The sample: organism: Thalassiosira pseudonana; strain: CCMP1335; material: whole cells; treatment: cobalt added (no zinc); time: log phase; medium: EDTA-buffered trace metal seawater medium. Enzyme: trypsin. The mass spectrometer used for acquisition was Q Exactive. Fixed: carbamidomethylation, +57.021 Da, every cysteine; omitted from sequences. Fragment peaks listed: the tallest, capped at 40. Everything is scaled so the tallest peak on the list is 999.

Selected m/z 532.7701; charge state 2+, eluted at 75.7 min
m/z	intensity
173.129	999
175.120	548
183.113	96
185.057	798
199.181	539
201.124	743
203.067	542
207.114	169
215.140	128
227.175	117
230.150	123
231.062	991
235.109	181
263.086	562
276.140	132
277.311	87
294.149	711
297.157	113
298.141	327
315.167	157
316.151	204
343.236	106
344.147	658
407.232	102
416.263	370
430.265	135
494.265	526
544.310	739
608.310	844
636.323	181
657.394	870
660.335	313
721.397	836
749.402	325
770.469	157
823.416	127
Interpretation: DDLLNSLM[Oxidation]K
Confidence in the match: 99%
Next best: none
Theoretical neutral mass: 1063.5220 Da; Precursor mass error: +3.5 ppm; Backbone bonds with an ion: 6 of 8; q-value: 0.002; Source protein: V-type h-ATPase subunit (THAPSDRAFT_29117, B8C6R8); Location: 74-82
Fragment matches: y2 at 294.149, y3 at 407.232, y4 at 494.265, y5 at 608.310, y6 at 721.397, b2 at 231.062, b3 at 344.147, y2-CH4SO at 230.150, y2-H2O at 276.140, y3-CH4SO at 343.236, y4-CH4SO at 430.265, y5-CH4SO at 544.310, y6-CH4SO at 657.394, a2 at 203.067, a3 at 316.151, LNS-H2O internal at 297.157, LNS internal at 315.167